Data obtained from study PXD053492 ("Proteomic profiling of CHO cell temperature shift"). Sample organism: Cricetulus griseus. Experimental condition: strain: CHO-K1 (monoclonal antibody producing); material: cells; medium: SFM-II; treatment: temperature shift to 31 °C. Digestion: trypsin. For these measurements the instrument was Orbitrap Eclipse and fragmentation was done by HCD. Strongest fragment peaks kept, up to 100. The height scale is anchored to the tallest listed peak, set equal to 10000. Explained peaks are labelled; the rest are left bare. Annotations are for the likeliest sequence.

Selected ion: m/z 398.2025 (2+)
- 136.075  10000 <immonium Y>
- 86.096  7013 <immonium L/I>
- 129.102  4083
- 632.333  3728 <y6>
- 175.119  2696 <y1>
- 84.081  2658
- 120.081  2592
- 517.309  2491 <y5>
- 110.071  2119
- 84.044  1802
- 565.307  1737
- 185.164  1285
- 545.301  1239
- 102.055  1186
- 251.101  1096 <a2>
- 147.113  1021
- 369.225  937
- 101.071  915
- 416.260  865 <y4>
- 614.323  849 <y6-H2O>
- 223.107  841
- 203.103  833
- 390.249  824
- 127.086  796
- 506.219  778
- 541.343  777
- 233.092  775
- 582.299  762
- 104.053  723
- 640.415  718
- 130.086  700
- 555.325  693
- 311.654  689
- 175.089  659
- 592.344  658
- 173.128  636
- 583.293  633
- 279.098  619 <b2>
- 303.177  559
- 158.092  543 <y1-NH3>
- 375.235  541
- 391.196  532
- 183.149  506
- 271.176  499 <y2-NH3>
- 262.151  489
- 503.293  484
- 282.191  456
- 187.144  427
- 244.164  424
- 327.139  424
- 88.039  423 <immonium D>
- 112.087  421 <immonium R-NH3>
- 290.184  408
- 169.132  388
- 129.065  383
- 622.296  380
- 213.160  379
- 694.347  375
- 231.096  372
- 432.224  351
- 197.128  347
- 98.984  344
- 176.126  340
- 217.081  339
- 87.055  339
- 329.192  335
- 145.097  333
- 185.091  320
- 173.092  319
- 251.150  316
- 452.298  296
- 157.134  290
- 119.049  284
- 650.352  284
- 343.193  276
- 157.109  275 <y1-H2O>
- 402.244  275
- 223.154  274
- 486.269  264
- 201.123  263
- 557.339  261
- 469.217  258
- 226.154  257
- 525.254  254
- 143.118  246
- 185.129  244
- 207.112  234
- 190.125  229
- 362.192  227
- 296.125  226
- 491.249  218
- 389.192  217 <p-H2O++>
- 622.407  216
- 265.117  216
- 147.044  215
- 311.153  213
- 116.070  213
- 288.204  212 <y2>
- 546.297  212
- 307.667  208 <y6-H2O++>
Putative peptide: YDTGAIR, good
Theoretical neutral mass: 794.3923 Da; Share of listed intensity explained: 38%; Bond coverage: 5 of 6; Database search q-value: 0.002